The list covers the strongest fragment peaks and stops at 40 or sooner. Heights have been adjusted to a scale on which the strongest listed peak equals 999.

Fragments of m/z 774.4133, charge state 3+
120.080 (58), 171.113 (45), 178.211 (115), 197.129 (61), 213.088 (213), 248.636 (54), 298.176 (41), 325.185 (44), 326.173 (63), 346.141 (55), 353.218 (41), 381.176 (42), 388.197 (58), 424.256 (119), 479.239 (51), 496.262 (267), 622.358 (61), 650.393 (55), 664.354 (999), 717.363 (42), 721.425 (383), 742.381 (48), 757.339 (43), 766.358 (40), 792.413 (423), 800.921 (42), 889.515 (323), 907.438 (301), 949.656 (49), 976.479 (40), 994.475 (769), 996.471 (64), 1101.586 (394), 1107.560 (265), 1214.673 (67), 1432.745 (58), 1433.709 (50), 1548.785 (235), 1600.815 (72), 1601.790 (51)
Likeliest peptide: VPTPLAAAPAPDLLSDQPAPHSR
Estimated confidence: very high, 99%
Chemical formula: C103H165N29O32
Theoretical neutral mass: 2320.2175 Da
Matched intensity: 83%
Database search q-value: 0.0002
Source protein: Microtubule-associated protein 1A-like (LOC113508695, A0A7E5X2Y6)
Position in protein: 1374-1396
Organism: Trichoplusia ni
Precursor neutral mass: 2320.218 Da
Residues whose order the peaks leave open: V1-P2, P4-A7, P9-A10, P11-D12, P18-A19, P20-R23
Interpreted peaks:
496.262 → y4
248.636 → y4²⁺
664.354 → y6
792.413 → y7
907.438 → y8
994.475 → y9
1107.560 → y10
1432.745 → y13
1600.815 → y15
800.921 → y15²⁺
197.129 → b2
298.176 → b3
650.393 → b7
721.425 → b8
889.515 → b10
1101.586 → b12
1214.673 → b13
479.239 → y4-NH3
388.197 → y7-NH3²⁺
213.088 → int. PD
326.173 → int. PDL
353.218 → int. PLAA
381.176 → int. PAPD
424.256 → int. PLAAA

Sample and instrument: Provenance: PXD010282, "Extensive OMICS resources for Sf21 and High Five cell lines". The study covers Spodoptera frugiperda and Trichoplusia ni. Sample details: strain: High Five; material: cells; extract: tryptic peptides, high pH reversed-phase prefractionated; method: MaxQuant Andromeda peak list, HCD FTMS. Proteins were cut into peptides with trypsin. Charge deconvolution was applied to those fragments whose charge was readable.